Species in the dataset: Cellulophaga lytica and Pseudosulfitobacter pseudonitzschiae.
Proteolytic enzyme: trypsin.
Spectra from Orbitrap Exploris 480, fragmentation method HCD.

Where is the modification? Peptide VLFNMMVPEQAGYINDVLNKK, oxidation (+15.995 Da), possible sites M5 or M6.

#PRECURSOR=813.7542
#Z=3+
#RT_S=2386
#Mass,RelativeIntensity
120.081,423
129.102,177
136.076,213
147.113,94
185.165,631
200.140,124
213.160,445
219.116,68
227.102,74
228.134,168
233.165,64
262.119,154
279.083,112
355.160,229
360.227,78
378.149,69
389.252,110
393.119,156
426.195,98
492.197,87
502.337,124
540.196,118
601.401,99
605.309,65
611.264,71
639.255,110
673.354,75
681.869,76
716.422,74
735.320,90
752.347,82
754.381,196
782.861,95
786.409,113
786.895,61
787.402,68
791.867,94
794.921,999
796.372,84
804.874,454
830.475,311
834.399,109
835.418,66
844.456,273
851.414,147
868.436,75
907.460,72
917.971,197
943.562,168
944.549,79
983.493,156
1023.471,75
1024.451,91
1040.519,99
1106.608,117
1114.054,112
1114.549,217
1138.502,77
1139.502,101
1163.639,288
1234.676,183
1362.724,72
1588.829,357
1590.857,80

Localization to M6 is in line with b5 at 605.309 and y16++ at 917.971; localization to M5 is not. Site: M6. Peptide: VLFNMM(+15.99)VPEQAGYINDVLNKK.

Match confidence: very strong, 99%
Peaks accounted for:
y1	147.113
y3	389.252
y4	502.337
y5	601.401
y6	716.422
y7	830.475
y8	943.562
y9	1106.608
y10	1163.639
y11	1234.676
y12	1362.724
y12++	681.869
y14	1588.829
y14++	794.921
y15++	844.456
y16++	917.971
y17++	983.493
y18++	1040.519
y19++	1114.054
b2	213.160
b3	360.227
b5	605.309
b6	752.347
b7	851.414
y1-H2O	129.102
y12-NH3++	673.354
y14-NH3++	786.409
b6-NH3	735.320
b7-NH3	834.399
a2	185.165
IN-CO internal	200.140
PE internal	227.102
IN internal	228.134
FN internal	262.119
MM(+15.99) internal	279.083
PEQ internal	355.160
MM(+15.99)V internal	378.149
PEQA internal	426.195
NMM(+15.99)V internal	492.197
FNMM(+15.99) internal	540.196
imm F	120.081
imm Y	136.076
y19++ M+1	1114.549